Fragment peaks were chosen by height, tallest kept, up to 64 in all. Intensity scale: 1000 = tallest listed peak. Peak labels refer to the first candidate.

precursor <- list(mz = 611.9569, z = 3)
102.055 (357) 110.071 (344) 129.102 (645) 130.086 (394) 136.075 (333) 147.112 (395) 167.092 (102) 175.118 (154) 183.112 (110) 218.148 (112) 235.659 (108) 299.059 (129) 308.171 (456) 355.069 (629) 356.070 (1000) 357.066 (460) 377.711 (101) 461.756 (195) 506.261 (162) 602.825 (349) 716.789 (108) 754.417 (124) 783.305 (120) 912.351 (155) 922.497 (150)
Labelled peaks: 147.112 y1 +K | 218.148 y2 +A | 754.417 y7 | 377.711 y7^2 | 922.497 y9 +PA | 461.756 y9^2 | 308.171 b2 +IH[Carbamidomethyl] | 783.305 b6 | 912.351 b7 +E | 716.789 b12^2 | 129.102 y1-18 | 130.086 y1-17 | 102.055 E immonium | 110.071 H immonium
Candidate peptides:
1. IH[Carbamidomethyl]EGC[Carbamidomethyl]EEPATHNALAK - unlikely, 20%
2. [Carbamidomethyl]-IHEGC[Carbamidomethyl]EEPATHNALAK - unlikely, 15%
The peaks do not settle the modification site.

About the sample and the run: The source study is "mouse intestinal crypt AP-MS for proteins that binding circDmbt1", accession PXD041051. The material is from Mus musculus. The sample was digested using trypsin. Mass spectrometer Q Exactive, fragmentation HCD.